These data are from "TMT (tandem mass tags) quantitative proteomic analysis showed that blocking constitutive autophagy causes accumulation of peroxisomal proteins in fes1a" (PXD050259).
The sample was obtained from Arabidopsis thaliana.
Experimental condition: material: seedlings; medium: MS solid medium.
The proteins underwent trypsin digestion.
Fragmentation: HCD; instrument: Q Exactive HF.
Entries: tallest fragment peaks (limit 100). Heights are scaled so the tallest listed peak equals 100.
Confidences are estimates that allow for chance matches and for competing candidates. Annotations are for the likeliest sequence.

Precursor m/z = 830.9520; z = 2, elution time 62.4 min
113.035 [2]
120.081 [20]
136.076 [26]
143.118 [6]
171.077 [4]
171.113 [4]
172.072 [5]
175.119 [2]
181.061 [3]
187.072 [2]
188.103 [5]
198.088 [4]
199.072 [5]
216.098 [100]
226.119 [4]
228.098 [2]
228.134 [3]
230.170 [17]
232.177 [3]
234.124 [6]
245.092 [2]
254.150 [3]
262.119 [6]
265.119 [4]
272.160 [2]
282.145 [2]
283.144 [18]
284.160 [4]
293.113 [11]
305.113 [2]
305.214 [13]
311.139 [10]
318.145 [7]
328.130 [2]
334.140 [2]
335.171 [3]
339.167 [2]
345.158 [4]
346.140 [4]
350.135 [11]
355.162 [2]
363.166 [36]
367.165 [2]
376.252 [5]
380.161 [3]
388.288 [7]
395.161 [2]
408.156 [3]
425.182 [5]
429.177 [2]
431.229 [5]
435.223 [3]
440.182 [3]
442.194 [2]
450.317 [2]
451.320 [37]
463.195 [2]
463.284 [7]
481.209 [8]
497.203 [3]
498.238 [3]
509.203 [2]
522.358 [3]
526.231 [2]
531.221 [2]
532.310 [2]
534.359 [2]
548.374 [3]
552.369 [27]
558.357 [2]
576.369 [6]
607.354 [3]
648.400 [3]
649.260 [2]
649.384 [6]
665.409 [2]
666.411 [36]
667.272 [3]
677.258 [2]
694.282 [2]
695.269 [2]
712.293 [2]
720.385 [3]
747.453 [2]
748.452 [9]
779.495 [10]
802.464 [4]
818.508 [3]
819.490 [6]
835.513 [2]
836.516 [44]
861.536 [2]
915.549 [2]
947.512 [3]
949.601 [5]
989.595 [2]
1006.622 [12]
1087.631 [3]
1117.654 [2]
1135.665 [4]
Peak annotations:
451.32,y1
552.37,y2
666.41,y3
779.50,y4
836.52,y5
949.60,y6
1006.62,y7
1135.67,y8
216.10,b2
363.17,b3
526.23,b4
712.29,b6
534.36,y2-H2O
648.40,y3-H2O
649.38,y3-NH3
818.51,y5-H2O
819.49,y5-NH3
989.60,y7-NH3
1117.65,y8-H2O
198.09,b2-H2O
199.07,b2-NH3
345.16,b3-H2O
346.14,b3-NH3
509.20,b4-NH3
694.28,b6-H2O
695.27,b6-NH3
188.10,a2
335.17,a3
498.24,a4
143.12,int GI-CO
171.11,int GI
187.07,int EG
228.13,int LN
234.12,int NF-CO
262.12,int NF
265.12,int YE-CO
283.14,int FY-CO
293.11,int YE
311.14,int FY
350.14,int YEG
425.18,int NFY
440.18,int FYE
497.20,int FYEG
120.08,immonium F
136.08,immonium Y
305.21,cleaved tag
Putative IDs:
1. TNFYEGIGLNTK(tmtpro) (prob. 0.99)
Modified residues: a TMTpro tag on K12; Formula: C69[13C]7H118N16[15N]2O23; Calculated monoisotopic mass: 1659.8793 Da; Explained intensity: 74%; From protein: Magnesium-protoporphyrin IX monomethyl ester [oxidative] cyclase, chloroplastic (CRD1, Q9M591); Location: 302-313; Precursor neutral mass: 1659.889 Da